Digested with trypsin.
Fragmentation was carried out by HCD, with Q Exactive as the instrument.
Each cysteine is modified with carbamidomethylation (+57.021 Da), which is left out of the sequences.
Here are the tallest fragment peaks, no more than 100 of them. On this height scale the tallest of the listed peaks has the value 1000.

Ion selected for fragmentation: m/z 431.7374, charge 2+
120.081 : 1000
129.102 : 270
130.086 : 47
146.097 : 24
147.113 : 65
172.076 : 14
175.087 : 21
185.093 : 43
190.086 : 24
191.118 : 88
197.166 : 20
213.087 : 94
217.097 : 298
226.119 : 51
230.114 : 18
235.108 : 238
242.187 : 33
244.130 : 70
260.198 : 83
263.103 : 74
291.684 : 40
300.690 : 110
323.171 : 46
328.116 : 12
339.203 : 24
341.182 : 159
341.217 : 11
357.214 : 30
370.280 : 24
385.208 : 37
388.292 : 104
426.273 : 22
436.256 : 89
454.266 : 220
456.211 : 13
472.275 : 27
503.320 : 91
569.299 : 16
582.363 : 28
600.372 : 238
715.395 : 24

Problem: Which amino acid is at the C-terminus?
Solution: Lysine [K].

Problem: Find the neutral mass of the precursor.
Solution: In daltons, 861.460, from (m/z − 1.00728) × 2.

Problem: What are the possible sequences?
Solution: FDPDKLK
Match probability: 0.99
Other contenders: none

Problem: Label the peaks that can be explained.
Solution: y1 +K (147.11) | y2 +L (260.20) | y3 +K (388.29) | y4 +D (503.32) | y5 +P (600.37) | y5^2 (300.69) | y6 +D (715.40) | b2 +FD (263.10) | y1-18 (129.10) | y1-17 (130.09) | y2-18 (242.19) | y3-18 (370.28) | y5-18 (582.36) | y5-18^2 (291.68) | a2 (235.11) | int(DP-28) (185.09) | int(DP) (213.09) | int(DK) (244.13) | int(DPD) (328.12) | int(PDK) (341.18) | int(DKL) (357.21) | int(PDKL) (454.27) | int(DPDK) (456.21) | imm. F (120.08)

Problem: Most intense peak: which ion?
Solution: m/z 120.081 represents imm. F, namely the immonium ion of phenylalanine.